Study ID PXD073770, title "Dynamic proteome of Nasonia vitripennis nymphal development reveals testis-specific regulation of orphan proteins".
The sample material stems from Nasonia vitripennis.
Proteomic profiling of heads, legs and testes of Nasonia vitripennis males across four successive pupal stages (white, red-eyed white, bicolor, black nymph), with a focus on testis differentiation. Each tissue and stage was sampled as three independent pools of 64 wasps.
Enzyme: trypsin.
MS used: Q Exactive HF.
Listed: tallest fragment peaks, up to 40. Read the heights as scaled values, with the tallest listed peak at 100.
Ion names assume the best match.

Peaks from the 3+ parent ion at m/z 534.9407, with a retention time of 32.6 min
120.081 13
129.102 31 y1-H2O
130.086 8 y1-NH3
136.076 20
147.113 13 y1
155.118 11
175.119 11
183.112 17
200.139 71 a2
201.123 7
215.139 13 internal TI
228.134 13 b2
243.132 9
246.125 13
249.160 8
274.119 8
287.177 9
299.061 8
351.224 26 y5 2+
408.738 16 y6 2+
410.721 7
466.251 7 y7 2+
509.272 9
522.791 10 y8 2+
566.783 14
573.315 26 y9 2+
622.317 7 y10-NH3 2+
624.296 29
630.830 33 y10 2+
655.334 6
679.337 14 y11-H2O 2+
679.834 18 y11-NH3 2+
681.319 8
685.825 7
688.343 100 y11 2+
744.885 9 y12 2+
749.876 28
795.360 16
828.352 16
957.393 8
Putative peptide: NLDDTIDDERLRK
P(correct): 99%
Runners-up: none in contention
Chemical formula: C65H111N21O26; Calculated monoisotopic mass: 1601.8009 Da; Precursor error: -0.4 ppm; Intensity explained: 60%; Cleavages seen: 9 of 12; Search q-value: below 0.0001; Source protein: Polyadenylate-binding protein (100113726, A0A7M7J6Q0); Protein's organism: Nasonia vitripennis; Precursor neutral mass: 1601.800 Da; Order not fixed by the main ion series: E9-R12